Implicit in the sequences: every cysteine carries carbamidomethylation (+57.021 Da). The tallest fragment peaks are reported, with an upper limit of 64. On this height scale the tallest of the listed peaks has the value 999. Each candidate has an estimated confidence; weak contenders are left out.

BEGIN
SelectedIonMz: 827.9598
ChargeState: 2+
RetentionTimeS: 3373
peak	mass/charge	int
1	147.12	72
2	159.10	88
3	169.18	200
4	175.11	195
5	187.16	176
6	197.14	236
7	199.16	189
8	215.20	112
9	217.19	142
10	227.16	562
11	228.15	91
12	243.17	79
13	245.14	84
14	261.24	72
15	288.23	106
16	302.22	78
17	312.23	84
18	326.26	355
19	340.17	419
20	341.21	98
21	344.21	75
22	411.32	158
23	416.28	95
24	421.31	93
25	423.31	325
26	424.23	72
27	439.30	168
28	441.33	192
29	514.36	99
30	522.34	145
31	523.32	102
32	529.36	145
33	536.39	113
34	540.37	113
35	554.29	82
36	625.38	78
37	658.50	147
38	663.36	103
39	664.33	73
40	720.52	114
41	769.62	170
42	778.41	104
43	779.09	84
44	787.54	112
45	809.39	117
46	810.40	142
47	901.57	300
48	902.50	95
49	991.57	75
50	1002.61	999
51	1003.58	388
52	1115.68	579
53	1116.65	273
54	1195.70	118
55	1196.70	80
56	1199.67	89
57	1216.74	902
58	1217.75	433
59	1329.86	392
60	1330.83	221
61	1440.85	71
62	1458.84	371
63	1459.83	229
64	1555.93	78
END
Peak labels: y1 at 175.11, y2 at 288.23, y3 at 416.28, y4 at 529.36, y5 at 658.50, y6 at 787.54, y7 at 901.57, y8 at 1002.61, y9 at 1115.68, y10 at 1216.74, y11 at 1329.86, y12 at 1458.84, y13 at 1555.93, y13^2 at 778.41, b2 at 197.14, b3 at 326.26, b4 at 439.30, b5 at 540.37, y10-NH3 at 1199.67, y12-H2O at 1440.85, b4-H2O at 421.31, b5-H2O at 522.34, a2 at 169.18, a4 at 411.32, a6 at 625.38, y13-H2O^2 or y6-H2O at 769.62, y7 iso1 at 902.50, y8 iso1 at 1003.58, y9 iso1 at 1116.65, y10 iso1 at 1217.75, y11 iso1 at 1330.83, y12 iso1 at 1459.83
Candidates, best first: {"VPELTITNEELQLR": "99%"}
PTMs: none; Formula: C72H123N19O25; Calculated monoisotopic mass: 1653.8938 Da; Precursor mass error: +6.8 ppm; Matched intensity: 65%; Backbone bonds with an ion: 13 of 13; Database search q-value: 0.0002; Neutral mass: 1653.905 Da

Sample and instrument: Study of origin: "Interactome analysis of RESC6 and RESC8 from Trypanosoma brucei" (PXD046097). Sample organism: Trypanosoma brucei. Sample conditions: strain: procyclic form 29-13; material: mitochondrial extract; extract: streptavidin pulldown of biotinylated proteins; genotype: RESC8-TurboID, RESC14 RNAi. The protease here was trypsin. Instrument: Orbitrap Fusion Lumos; fragmentation: HCD. The fragment scans are low resolution (about ±0.5 m/z).